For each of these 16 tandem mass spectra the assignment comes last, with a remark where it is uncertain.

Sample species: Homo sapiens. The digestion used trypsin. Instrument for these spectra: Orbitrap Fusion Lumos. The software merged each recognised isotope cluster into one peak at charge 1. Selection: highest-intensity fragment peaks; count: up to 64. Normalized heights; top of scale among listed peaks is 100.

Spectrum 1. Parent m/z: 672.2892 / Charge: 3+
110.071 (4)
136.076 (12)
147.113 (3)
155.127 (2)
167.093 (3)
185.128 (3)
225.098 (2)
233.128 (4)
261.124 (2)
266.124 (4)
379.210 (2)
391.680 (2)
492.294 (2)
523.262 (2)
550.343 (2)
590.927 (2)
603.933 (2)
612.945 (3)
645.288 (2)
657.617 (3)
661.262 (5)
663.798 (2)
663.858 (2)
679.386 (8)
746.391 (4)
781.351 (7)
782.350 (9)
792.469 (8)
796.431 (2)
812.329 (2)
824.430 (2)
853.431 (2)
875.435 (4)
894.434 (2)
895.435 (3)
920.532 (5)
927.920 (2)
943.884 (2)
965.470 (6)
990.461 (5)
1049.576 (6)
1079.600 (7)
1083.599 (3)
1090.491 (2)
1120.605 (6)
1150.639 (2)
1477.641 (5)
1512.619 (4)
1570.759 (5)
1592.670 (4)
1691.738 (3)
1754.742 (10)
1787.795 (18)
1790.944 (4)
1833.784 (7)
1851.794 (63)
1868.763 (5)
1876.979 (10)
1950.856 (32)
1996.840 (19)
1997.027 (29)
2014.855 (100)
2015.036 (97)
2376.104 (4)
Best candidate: no reliable match

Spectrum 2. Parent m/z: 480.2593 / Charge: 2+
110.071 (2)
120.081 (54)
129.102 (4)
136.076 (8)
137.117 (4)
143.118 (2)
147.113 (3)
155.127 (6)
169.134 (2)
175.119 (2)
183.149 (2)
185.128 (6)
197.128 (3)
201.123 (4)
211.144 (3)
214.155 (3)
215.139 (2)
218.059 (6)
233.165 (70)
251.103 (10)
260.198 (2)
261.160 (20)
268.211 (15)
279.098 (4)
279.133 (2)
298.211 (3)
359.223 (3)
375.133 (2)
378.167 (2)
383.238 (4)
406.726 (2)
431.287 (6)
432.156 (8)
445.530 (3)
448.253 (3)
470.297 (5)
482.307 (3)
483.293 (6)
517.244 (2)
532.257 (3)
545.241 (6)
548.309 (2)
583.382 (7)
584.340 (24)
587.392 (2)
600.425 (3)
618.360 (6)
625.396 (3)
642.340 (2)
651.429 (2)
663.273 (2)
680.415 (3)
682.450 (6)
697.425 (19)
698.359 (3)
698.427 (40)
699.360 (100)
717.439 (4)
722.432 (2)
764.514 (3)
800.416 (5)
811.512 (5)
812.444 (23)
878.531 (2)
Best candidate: FLGC(+57.02)VDIK(+8.01) (confident, 99%)
Fragment ions:
ion	m/z
imm F	120.081
y1-H2O	137.117
y1	155.127
int GC(+57.02)	218.059
a2	233.165
b2	261.160
y2	268.211
int C(+57.02)VD	375.133
y3	383.238
y7++	406.726
int GC(+57.02)VD	432.156
y4	482.307
y5	642.340
y6	699.360
y7	812.444

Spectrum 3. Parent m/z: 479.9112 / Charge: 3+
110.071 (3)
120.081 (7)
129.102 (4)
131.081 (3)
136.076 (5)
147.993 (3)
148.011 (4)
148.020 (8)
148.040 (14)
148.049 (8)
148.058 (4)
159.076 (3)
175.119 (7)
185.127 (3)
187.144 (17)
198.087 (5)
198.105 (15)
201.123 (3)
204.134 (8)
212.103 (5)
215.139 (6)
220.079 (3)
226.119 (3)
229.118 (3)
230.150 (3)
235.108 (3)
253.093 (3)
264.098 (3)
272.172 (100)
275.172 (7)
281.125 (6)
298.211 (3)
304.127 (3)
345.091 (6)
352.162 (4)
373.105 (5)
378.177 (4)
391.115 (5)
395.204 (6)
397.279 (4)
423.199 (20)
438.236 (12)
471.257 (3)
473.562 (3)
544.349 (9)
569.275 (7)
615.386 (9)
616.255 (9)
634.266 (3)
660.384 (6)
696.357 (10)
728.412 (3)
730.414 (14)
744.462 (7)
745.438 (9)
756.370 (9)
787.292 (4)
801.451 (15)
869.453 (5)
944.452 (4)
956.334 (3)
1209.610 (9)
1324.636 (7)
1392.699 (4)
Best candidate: unassigned

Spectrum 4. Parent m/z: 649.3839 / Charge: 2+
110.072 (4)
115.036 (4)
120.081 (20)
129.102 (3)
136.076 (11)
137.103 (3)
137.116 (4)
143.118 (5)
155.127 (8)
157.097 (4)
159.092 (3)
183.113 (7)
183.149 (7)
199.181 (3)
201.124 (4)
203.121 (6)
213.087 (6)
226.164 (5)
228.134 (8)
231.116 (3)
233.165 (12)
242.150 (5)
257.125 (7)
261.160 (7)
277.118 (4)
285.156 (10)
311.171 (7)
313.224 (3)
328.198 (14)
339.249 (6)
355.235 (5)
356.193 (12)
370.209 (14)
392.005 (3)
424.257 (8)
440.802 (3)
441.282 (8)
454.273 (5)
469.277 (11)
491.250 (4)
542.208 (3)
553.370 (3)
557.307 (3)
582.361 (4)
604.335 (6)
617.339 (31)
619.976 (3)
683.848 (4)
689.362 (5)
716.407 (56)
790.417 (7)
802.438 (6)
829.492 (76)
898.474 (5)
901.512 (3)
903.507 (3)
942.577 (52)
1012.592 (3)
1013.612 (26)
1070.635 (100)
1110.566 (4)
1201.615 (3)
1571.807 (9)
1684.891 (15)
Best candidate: GAVGALLVYDIAK(+8.01) (confident, 99%)
Fragment ions:
ion	m/z
int VG-CO	129.102
imm Y	136.076
y1-H2O	137.116
y1	155.127
int VG	157.097
y2	226.164
b3	228.134
int GAL	242.150
b4	285.156
a5	328.198
y3	339.249
int GALL	355.235
b5	356.193
a6	441.282
y4	454.273
b6	469.277
int LVYD	491.250
b7	582.361
y5	617.339
y6	716.407
y7	829.492
y8	942.577
y9	1013.612
y10	1070.635

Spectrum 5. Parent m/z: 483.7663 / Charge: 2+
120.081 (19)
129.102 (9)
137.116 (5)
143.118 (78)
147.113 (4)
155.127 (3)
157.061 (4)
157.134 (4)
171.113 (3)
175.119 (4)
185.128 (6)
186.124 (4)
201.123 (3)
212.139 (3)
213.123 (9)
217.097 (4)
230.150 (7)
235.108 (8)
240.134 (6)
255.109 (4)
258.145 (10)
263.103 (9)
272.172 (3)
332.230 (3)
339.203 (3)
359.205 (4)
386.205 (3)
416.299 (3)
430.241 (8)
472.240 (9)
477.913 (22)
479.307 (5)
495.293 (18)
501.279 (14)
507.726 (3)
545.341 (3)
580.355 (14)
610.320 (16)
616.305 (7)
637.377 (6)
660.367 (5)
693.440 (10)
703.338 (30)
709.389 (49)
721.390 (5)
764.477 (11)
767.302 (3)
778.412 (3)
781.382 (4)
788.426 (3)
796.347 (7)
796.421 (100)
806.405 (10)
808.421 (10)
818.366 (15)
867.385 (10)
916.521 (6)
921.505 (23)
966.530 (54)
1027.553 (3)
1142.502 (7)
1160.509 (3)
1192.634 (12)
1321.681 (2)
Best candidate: (+57.02)-LSVDYGKK (probable, 85%); other (unlikely, 15%)
Fragment ions:
ion	m/z
y1-H2O	129.102
a1	143.118
y1	147.113
b1	171.113
int GK	186.124
a2	230.150
b2-H2O	240.134
b2	258.145
y3	332.230
b3-H2O	339.203
b4	472.240
y4	495.293
y5	610.320
y6	709.389
y7-H2O	778.412
y7	796.421
p	966.530

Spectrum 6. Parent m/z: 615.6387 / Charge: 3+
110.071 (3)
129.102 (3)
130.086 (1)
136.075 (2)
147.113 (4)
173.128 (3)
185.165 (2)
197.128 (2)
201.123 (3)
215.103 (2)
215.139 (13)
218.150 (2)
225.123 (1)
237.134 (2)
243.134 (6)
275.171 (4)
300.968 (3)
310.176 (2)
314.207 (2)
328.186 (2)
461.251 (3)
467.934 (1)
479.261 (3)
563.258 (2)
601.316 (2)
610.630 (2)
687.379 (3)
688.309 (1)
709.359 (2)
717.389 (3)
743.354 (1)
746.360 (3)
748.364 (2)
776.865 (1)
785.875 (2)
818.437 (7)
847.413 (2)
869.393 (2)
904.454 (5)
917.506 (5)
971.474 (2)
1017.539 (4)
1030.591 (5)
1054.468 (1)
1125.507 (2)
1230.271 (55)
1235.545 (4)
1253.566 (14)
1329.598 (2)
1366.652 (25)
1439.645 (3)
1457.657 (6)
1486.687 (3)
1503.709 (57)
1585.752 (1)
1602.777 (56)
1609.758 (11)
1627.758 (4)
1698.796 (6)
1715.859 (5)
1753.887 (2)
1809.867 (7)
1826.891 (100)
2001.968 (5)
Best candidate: unknown

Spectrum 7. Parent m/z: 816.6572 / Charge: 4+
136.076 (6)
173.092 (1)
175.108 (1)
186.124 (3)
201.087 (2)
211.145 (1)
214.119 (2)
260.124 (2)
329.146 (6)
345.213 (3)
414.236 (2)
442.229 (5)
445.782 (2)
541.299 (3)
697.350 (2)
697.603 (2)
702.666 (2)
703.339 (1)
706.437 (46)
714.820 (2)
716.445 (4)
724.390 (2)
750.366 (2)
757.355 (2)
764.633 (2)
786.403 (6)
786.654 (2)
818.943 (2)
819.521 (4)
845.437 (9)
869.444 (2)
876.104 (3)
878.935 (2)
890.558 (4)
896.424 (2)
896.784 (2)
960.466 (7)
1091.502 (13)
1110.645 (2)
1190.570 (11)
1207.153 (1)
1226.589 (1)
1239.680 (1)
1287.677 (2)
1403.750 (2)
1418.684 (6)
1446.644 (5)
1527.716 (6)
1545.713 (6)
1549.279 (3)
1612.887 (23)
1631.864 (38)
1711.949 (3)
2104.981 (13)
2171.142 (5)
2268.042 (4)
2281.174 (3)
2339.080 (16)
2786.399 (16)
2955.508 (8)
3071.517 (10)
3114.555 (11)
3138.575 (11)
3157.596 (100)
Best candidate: TTGIVMDS(+79.97)GDGVTHTVPIYEGYALPHAILR (possible, 60%); TTGIVMDSGDGVT(+79.97)HTVPIYEGYALPHAILR (unlikely, 15%); TTGIVMDSGDGVTHT(+79.97)VPIYEGYALPHAILR (unlikely, 10%); other (unlikely, 15%)
The peaks do not settle the modification site.
Fragment ions (best match):
ion	m/z
imm Y	136.076
a2	175.108
b3	260.124
int GDGV	329.146
y8++	445.782
y6	706.437
y7	819.521
y8	890.558
y10	1110.645
y11	1239.680
y14	1612.887
y15	1711.949

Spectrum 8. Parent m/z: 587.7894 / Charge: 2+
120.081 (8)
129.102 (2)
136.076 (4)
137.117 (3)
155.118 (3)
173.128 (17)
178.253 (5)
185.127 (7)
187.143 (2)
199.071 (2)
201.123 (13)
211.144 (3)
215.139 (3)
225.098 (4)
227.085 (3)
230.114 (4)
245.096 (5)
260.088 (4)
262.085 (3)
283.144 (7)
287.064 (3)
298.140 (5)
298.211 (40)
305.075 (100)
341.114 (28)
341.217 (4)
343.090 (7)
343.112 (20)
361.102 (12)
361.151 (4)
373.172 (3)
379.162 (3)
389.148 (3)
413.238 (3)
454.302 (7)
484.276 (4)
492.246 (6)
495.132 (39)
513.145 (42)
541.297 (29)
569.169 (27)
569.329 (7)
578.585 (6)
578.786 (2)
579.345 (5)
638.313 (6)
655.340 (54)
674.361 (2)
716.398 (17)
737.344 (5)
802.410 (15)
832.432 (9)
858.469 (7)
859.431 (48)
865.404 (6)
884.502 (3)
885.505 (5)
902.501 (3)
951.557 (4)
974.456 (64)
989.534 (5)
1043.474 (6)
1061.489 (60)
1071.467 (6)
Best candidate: LSDGFNGADLR(+10.01) (confident, 99%)
Fragment ions:
ion	m/z
imm F	120.081
a2	173.128
y1	185.127
b2	201.123
int SDG	260.088
b3-H2O	298.140
y2	298.211
b4	373.172
y3	413.238
y4	484.276
y5	541.297
p-H2O++	578.786
y6-NH3	638.313
y6	655.340
y7	802.410
y8	859.431
y9	974.456
y10-H2O	1043.474
y10	1061.489

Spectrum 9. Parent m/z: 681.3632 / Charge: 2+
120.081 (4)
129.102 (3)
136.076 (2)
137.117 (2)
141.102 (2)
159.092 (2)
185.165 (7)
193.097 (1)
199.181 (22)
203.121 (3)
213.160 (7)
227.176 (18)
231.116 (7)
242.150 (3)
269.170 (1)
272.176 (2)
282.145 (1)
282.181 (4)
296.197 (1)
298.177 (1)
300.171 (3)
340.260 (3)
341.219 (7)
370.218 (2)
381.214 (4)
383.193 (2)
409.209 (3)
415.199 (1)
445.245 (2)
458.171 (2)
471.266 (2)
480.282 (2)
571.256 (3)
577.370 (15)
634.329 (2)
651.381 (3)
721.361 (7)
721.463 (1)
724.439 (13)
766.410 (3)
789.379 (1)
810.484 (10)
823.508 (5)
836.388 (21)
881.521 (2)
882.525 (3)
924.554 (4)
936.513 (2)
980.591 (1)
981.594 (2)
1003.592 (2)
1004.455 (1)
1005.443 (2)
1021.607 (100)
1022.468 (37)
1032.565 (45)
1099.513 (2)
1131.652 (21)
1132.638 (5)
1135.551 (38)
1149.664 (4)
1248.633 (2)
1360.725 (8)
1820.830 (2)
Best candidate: LIIWDSYTTNK(+8.01) (confident, 99%)
Fragment ions:
ion	m/z
imm Y	136.076
y1-H2O	137.117
imm W	159.092
a2	199.181
b2	227.176
y2	269.170
b3	340.260
y3	370.218
int IWD	415.199
y4	471.266
y5	634.329
y6	721.361
y7	836.388
y8-H2O	1004.455
y8-NH3	1005.443
y8	1022.468
y9	1135.551
y10	1248.633

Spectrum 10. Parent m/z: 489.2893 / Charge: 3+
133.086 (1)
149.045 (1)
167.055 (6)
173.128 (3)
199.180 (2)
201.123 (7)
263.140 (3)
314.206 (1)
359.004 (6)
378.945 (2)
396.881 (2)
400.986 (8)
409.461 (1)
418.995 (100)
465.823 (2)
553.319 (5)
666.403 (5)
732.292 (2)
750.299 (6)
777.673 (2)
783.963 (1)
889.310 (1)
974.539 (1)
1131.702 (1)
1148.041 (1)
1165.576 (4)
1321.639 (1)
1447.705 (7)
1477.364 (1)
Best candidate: TVLIMELINNVAK(+8.01) (probable, 85%); other (unlikely, 15%)
Fragment ions:
ion	m/z
a2	173.128
b2	201.123
b3	314.206
y5	553.319
y6	666.403

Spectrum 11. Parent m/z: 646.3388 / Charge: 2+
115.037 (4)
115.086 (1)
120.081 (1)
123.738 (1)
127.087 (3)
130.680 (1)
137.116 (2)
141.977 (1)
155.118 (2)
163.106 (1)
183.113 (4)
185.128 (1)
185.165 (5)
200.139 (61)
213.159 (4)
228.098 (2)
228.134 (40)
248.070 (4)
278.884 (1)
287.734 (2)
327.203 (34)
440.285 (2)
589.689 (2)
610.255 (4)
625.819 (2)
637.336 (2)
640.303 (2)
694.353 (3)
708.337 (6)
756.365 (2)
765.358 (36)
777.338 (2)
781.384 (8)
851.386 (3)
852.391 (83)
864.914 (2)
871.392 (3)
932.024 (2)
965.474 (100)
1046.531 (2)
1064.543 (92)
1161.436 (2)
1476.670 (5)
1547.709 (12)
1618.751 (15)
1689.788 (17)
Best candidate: NIVLSGGSTMFR(+10.01) (confident, 99%)
Fragment ions:
ion	m/z
imm F	120.081
y1	185.128
int IV-CO	185.165
a2	200.139
int IV	213.159
b2	228.134
b3	327.203
b4	440.285
p-H2O++	637.336
y6	708.337
y7	765.358
y8	852.391
y9	965.474
y10-H2O	1046.531
y10	1064.543

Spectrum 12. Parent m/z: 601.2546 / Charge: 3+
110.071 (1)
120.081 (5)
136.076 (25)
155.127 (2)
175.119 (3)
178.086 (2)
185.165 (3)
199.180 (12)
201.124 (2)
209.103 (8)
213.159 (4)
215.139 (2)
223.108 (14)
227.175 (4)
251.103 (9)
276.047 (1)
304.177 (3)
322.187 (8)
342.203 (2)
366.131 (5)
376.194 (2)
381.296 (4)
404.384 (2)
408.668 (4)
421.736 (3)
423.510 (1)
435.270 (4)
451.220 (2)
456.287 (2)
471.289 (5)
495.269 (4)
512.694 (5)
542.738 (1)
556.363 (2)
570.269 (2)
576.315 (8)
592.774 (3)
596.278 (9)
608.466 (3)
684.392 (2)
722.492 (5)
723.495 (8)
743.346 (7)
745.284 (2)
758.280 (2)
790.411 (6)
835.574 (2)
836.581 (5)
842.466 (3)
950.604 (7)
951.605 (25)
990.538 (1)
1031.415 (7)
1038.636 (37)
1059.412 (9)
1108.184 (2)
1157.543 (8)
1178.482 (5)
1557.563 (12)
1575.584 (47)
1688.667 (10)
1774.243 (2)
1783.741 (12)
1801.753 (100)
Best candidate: LISWYDNEFGYSNR plus a calcium ion in place of two protons (+37.947 Da), site not determined (probable, 90%)
Fragment ions:
ion	m/z
imm F	120.081
imm Y	136.076
y1	175.119
a2	199.180
b2	227.175
y3	376.194
y8++	512.694
y5	596.278
y6	743.346
a8	1031.415
b8	1059.412
y12-H2O	1557.563
y12	1575.584
y13	1688.667
p	1801.753

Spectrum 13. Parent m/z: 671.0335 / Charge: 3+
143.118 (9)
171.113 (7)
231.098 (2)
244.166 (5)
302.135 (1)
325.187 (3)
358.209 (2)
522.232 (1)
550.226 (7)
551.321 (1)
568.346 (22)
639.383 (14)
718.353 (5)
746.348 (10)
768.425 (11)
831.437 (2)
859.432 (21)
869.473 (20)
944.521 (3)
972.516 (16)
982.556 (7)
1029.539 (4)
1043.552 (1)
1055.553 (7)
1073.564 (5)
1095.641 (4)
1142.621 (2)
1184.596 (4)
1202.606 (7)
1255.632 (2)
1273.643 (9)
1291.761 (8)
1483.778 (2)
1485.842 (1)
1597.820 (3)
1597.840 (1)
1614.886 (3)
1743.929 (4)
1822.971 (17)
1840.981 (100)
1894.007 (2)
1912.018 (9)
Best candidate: VAPEEH(+57.02)PVLLTEAPLNPK (probable, 85%); other (unlikely, 15%)
Fragment ions:
ion	m/z
a2	143.118
b2	171.113
int TE	231.098
y2	244.166
int TEA	302.135
int PLN	325.187
y3	358.209
int PEEH(+57.02)	550.226
y5-NH3	551.321
y5	568.346
y6	639.383
int PEEH(+57.02)PV	746.348
y7	768.425
y8	869.473
y9	982.556
b9	1029.539
y10	1095.641
b10	1142.621
y12	1291.761
y13	1485.842
y14	1614.886
y15	1743.929
y16-H2O	1822.971
y16	1840.981
y17-H2O	1894.007
y17	1912.018

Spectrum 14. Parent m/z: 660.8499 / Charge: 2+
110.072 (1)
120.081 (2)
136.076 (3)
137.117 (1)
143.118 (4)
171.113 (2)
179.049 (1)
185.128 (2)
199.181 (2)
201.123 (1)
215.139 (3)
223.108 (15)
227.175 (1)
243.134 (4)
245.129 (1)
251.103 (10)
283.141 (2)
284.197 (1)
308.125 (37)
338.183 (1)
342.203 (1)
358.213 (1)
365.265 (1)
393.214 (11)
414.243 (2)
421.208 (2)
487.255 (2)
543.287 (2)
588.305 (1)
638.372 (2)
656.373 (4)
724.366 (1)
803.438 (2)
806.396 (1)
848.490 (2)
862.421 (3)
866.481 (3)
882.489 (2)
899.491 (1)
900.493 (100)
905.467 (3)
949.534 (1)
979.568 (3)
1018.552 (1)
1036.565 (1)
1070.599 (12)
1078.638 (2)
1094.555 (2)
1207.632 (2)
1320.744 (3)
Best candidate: SYGIPFIETSAK(+8.01) (confident, 99%)
Fragment ions:
ion	m/z
imm F	120.081
imm Y	136.076
y1-H2O	137.117
int GI-CO	143.118
int GI	171.113
int IE-CO	215.139
a2	223.108
int IE	243.134
int PF	245.129
b2	251.103
b3	308.125
int IPF	358.213
y7-H2O++	393.214
y4	414.243
b4	421.208
int PFIE	487.255
y5	543.287
int PFIET	588.305
y6	656.373
y7	803.438
y8-H2O	882.489
y8	900.493
y10	1070.599

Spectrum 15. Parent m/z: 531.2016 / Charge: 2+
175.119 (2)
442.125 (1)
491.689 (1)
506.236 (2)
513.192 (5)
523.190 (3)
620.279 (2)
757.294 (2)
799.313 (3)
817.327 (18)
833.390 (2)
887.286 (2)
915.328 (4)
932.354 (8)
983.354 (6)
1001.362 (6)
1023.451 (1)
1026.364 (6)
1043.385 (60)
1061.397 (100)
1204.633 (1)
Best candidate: EDAANNYAR + a calcium ion in place of two protons (+37.947 Da) (site open) (possible, 40%); other (possible, 60%)
Fragment ions:
ion	m/z
y1	175.119
y4-NH3	506.236
y5-NH3	620.279
b8	887.286
y8-NH3	915.328
y8	932.354
p	1061.397

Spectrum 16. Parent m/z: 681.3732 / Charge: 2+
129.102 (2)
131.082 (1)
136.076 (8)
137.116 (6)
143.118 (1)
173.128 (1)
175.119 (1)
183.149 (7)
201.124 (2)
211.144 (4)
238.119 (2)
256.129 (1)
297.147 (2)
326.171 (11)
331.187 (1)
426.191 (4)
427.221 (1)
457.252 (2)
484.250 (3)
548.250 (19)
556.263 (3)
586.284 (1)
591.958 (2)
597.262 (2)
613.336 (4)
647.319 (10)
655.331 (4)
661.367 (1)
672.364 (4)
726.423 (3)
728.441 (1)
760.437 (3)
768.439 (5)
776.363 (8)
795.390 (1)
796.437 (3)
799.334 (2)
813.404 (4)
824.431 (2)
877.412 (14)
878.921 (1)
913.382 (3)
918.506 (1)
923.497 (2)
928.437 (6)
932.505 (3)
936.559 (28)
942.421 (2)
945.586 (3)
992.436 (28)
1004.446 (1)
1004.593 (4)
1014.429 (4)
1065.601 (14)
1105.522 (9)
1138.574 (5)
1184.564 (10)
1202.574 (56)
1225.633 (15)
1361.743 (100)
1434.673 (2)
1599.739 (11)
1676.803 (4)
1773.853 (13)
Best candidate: K(+8.01)C(+57.02)EPIIMTVPR(+10.01) (confident, 99%)
Fragment ions:
ion	m/z
b2	297.147
b3	426.191
y5	613.336
p-H2O++	672.364
y6	726.423
y8	936.559
y9	1065.601
y10	1225.633
p	1361.743